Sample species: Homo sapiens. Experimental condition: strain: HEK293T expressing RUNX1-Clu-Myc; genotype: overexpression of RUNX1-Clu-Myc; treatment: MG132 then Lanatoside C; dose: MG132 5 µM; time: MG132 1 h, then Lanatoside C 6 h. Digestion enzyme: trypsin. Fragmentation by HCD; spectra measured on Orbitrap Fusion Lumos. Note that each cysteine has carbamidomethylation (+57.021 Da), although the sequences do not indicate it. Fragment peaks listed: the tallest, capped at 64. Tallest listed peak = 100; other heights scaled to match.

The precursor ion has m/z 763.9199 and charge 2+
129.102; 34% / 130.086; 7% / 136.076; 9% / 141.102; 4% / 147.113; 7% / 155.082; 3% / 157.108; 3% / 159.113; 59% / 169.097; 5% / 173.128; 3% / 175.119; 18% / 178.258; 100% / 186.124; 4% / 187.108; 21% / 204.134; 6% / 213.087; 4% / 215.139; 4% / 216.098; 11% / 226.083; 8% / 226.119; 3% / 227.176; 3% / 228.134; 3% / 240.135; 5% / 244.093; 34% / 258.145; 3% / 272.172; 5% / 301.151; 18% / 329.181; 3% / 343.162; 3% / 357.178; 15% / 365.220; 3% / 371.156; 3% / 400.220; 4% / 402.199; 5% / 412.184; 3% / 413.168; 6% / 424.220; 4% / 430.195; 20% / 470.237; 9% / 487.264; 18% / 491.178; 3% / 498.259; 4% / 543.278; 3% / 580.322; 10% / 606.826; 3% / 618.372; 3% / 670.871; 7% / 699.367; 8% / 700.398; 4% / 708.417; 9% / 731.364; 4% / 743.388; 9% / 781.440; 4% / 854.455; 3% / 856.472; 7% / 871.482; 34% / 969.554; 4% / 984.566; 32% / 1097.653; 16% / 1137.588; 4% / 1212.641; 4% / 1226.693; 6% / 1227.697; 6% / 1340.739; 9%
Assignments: y1 +K 147.113; y2 +G 204.134; y4 +GY 424.220; y5 +R 580.322; y6 +K 708.417; y7 +Y 871.482; y8 +I 984.566; y9 +L 1097.653; y10 +E 1226.693; y11 +N 1340.739; y11++ 670.871; b2 +SV 187.108; b3 +N 301.151; b4 +E 430.195; b5 +L 543.278; y1-H2O 129.102; y1-NH3 130.086; y2-H2O 186.124; y7-NH3 854.455; b2-H2O 169.097; b4-H2O 412.184; b4-NH3 413.168; a2 159.113; a4 402.199; int(NE-CO) 216.098; int(NE-H2O) 226.083; int(LI) 227.176; int(NE) 244.093; int(VNE) 343.162; int(NEL) 357.178; imm Y 136.076; y10 isotope 1227.697
Hits: {"SVNELIYKRGYGK": "99%"}
Calculated mass: 1525.8253 Da | Precursor error: -0.0 ppm | Bond coverage: 10 of 12 | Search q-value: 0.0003 | Protein match: Large ribosomal subunit protein uL30 (RPL7, P18124)